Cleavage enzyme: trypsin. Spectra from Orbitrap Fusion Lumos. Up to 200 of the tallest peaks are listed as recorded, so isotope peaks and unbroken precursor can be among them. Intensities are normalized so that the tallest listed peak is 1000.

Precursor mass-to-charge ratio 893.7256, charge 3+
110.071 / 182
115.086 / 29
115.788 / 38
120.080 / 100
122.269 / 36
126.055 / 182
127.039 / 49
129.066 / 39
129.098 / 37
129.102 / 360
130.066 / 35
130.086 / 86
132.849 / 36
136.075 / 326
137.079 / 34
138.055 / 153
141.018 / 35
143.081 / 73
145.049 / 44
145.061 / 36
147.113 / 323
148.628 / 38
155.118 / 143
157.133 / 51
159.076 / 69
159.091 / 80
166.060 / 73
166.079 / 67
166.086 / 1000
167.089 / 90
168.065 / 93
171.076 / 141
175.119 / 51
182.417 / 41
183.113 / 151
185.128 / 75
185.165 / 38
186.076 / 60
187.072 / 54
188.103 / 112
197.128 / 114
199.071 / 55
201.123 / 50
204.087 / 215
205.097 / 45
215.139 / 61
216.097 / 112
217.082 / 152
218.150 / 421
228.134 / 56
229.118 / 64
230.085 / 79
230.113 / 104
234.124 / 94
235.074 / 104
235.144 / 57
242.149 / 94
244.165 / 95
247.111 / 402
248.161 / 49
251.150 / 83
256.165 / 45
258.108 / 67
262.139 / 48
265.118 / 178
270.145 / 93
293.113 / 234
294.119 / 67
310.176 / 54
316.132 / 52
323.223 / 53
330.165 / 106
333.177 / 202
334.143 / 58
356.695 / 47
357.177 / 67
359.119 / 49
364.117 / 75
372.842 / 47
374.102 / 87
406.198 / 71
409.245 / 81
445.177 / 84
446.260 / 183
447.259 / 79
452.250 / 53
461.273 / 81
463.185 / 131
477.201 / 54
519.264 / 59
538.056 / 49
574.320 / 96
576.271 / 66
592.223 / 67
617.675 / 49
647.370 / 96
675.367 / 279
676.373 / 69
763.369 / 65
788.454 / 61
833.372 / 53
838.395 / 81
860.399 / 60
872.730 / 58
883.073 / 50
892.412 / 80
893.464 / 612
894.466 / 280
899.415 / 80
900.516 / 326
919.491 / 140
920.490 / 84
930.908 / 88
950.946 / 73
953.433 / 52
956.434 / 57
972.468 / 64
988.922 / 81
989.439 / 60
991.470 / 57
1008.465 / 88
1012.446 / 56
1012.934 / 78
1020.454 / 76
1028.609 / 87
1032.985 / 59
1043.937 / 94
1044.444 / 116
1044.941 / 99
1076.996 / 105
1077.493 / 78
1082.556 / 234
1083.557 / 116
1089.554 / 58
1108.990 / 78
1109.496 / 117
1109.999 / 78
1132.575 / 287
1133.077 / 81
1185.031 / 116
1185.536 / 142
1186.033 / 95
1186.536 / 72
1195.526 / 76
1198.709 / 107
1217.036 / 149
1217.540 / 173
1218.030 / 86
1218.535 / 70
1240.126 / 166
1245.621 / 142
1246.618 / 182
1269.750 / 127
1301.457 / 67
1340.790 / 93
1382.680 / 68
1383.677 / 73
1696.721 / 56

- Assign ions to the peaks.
  147.11 [y1] | 218.15 [y2] | 333.18 [y3] | 446.26 [y4] | 574.32 [y5] | 675.37 [y6] | 788.45 [y7] | 919.49 [y8] | 1082.56 [y9] | 1245.62 [y10] | 1382.68 [y11] | 930.91 [y15(2+)] | 1108.99 [y18(2+)] | 1217.04 [y20(2+)] | 247.11 [b2] | 334.14 [b3] | 463.19 [b4] | 576.27 [b5] | 129.10 [y1-H2O] | 130.09 [y1-NH3] | 201.12 [y2-NH3] | 1043.94 [y17-NH3(2+)] | 1077.00 [y18-CH4SO(2+)] | 1185.03 [y20-CH4SO(2+)] | 183.11 [b2-CH4SO] | 270.15 [b3-CH4SO] | 316.13 [b3-H2O] | 445.18 [b4-H2O] | 330.17 [int SEL] | 357.18 [int LQD] | 364.12 [int M(ox)SE] | 477.20 [int M(ox)SEL] | 110.07 [imm(H)] | 136.08 [imm(Y)] | 137.08 [imm(Y) isotope] | 676.37 [y6 isotope] | 920.49 [y8 isotope] | 1044.44 [y17-NH3(2+) isotope] | 1044.94 [y17-NH3(2+) 2nd isotope] | 1077.49 [y18-CH4SO(2+) isotope] | 1083.56 [y9 isotope] | 1109.50 [y18(2+) isotope] | 1110.00 [y18(2+) 2nd isotope] | 1185.54 [y20-CH4SO(2+) isotope] | 1186.03 [y20-CH4SO(2+) 2nd isotope] | 1186.54 [y20-CH4SO(2+) 3rd isotope] | 1217.54 [y20(2+) isotope] | 1246.62 [y10 isotope] | 1383.68 [y11 isotope]

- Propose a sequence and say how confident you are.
  VM(ox)SELQDM(ox)DESHYYMITQLDAK - 99%

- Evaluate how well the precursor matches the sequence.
  The theoretical m/z is 893.7256, which gives an error of 0.0 ppm.

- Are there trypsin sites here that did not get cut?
  Missed cleavages: none.